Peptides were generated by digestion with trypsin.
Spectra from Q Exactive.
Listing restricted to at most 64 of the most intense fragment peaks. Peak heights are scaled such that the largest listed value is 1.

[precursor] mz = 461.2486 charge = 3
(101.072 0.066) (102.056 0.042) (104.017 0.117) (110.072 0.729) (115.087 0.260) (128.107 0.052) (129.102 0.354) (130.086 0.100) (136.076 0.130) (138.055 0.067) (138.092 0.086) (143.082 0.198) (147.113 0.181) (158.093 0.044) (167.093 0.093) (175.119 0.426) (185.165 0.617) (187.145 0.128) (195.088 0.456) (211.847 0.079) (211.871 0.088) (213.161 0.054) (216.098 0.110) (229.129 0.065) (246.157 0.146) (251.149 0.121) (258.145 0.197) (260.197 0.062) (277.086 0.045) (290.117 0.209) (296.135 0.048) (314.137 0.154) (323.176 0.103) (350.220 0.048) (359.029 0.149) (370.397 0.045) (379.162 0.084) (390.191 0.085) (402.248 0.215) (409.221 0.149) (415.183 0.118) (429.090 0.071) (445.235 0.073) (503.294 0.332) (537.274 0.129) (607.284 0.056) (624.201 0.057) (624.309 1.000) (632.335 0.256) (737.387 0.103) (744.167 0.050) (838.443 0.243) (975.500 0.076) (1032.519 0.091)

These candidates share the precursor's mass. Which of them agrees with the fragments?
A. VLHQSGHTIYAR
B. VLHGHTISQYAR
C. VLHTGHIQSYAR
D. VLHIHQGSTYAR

Answer: B, VLHGHTISQYAR.

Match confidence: 0.99
Annotation: 624.31 y5, 110.07 imm H, 185.17 a2, 195.09 int HG, 175.12 y1, 838.44 y7, 409.22 y3, 246.16 y2, 136.08 imm Y, 537.27 y4, 251.15 int LH, 216.10 int SQ, 737.39 y6, 323.18 b6 2+, 167.09 int HG-CO, 1032.52 y9, 379.16 int SQY, 975.50 y8, 101.07 imm Q, 229.13 y2-NH3, 607.28 y5-NH3, 213.16 b2, 296.14 int GHT, 350.22 b3, 158.09 y1-NH3